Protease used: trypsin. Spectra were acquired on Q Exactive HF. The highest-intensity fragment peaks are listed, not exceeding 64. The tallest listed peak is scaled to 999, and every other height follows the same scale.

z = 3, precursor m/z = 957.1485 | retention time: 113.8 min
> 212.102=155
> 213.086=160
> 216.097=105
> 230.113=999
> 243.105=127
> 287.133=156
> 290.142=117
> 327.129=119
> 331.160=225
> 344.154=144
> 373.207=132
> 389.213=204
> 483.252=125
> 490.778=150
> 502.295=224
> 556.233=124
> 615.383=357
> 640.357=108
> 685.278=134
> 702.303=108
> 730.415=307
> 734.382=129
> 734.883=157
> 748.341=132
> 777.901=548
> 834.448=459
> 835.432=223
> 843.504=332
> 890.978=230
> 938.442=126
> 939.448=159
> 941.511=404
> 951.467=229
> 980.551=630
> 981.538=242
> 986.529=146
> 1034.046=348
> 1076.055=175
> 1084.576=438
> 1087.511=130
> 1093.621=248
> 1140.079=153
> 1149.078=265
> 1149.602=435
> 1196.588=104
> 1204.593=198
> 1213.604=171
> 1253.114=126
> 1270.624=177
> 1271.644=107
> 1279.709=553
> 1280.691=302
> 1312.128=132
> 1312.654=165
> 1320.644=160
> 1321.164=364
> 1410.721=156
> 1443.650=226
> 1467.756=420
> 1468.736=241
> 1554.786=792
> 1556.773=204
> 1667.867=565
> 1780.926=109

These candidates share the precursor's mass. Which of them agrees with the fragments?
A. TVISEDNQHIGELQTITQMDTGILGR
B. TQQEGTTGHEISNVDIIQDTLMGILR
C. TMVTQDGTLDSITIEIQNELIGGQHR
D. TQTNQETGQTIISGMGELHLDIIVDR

Answer: D

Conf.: 0.99
Peak identities:
| m/z | ion |
|---|---|
| 230.113 | b2 |
| 1554.786 | y14 |
| 980.551 | y8 |
| 1667.867 | y15 |
| 1279.709 | y11 |
| 777.901 | y14(2+) |
| 834.448 | y15(2+) |
| 1084.576 | y20(2+) |
| 1467.756 | y13 |
| 941.511 | y17(2+) |
| 615.383 | y5 |
| 1034.046 | y19(2+) |
| 843.504 | y7 |
| 730.415 | y6 |
| 1149.078 | y21(2+) |
| 1093.621 | y9 |
| 890.978 | y16(2+) |
| 951.467 | precursor-NH3(3+) |
| 331.160 | b3 |
| 502.295 | y4 |
| 389.213 | y3 |
| 1204.593 | y22-NH3(2+) |
| 1076.055 | y20-NH3(2+) |
| 213.086 | b2-NH3 |
| 1320.644 | y24(2+) |
| 734.883 | y13(2+) M+1 |
| 287.133 | internal-TGQ |
| 1410.721 | y12 |
| 212.102 | b2-H2O |
| 1140.079 | y21-H2O(2+) |
| 490.778 | y8(2+) |
| 344.154 | internal-QTN |
| 685.278 | b6-NH3 |
| 734.382 | y13(2+) |
| 556.233 | b5-NH3 |
| 290.142 | y2 |
| 702.303 | b6 |
| 640.357 | y11(2+) |
| 216.097 | internal-TN |